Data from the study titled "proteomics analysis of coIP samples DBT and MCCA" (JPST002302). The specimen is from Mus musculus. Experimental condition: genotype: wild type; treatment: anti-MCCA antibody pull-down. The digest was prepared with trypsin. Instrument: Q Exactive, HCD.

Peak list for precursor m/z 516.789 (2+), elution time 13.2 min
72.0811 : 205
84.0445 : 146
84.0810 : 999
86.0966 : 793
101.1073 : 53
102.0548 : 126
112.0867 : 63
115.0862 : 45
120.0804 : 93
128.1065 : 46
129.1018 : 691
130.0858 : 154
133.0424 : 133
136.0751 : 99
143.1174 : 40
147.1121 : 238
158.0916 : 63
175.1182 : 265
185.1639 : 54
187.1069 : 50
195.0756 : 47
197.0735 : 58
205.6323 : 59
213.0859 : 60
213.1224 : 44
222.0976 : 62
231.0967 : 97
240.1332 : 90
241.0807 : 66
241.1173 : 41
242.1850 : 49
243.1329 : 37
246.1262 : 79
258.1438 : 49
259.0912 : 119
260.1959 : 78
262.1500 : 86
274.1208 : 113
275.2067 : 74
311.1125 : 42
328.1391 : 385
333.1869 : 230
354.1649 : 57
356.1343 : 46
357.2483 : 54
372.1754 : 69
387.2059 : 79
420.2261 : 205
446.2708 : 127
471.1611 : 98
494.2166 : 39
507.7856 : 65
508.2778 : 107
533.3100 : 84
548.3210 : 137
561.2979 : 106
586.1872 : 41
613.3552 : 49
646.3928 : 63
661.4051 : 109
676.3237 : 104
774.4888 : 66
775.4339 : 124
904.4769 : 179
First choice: EELLC[Carbamidomethyl]LKK
Estimated confidence: 50%
Other candidates: EELIC[Carbamidomethyl]LKK (50%)
I/L variants: identical fragment masses.
Measured neutral mass: 1031.563 Da
What each peak is (best match): 147.1121 = y1, 275.2067 = y2, 548.3210 = y4, 661.4051 = y5, 774.4888 = y6, 259.0912 = b2, 372.1754 = b3, 129.1018 = y1-H2O, 130.0858 = y1-NH3, 241.0807 = b2-H2O, 354.1649 = b3-H2O, 102.0548 = a1, 231.0967 = a2, 507.7856 = prec-H2O++, 508.2778 = prec-NH3++, 387.2059 = int(LLC[Carbamidomethyl]), 84.0445 = imm E-H2O, 84.0810 = imm K-NH3, 86.0966 = imm L/I, 101.1073 = imm K, 133.0424 = imm C(cam)